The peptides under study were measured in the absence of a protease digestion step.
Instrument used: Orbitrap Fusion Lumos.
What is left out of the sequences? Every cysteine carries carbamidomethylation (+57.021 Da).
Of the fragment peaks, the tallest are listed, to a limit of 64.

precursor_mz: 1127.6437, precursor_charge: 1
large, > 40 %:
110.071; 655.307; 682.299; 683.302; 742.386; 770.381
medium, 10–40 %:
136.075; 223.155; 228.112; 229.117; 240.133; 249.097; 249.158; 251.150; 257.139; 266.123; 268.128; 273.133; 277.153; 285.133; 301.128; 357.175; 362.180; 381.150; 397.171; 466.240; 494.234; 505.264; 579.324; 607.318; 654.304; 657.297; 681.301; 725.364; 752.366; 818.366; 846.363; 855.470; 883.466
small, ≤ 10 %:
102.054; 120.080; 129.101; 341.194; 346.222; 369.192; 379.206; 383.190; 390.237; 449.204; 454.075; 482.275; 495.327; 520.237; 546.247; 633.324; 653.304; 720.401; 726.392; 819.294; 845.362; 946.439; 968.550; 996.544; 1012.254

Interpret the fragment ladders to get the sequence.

A precursor at m/z 1127.6437 with charge 1+ means a neutral mass of 1126.636 Da.

b ladder, starting at 1.007 for a proton, read from the N-terminus:
b2 277.153: +276.146 = maybe L/I + Y; order not shown
b3 390.237: +113.084 = L/I
b4 505.264: +115.027 = D
b5 633.324: +128.060 = Q
b6 770.381: +137.057 = H
b7 883.466: +113.085 = L/I
b8 996.544: +113.078 = L/I
The whole peptide (MH+ - H2O) lies 113.09 above the last b ion, matching L/I

These singly charged ions give only part of the sequence: [276.146 Da]LDQHLLL. L = Leu or Ile.

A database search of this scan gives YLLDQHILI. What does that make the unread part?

YL weighs 276.147, for the gap of 276.146.
Peptide mass: 1126.639 Da (calculated).

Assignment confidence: 0.99
Assigned peaks:
- 110.071: H immonium
- 136.075: Y immonium
- 249.158: a2
- 277.153: b2
- 357.175: LDQ internal
- 379.206: QHI internal
- 381.150: DQH internal
- 390.237: b3
- 494.234: LDQH internal
- 495.327: y4
- 505.264: b4
- 633.324: b5
- 720.401: y6-18
- 742.386: a6
- 752.366: b6-18
- 770.381: b6
- 855.470: a7
- 883.466: b7
- 968.550: a8
- 996.544: b8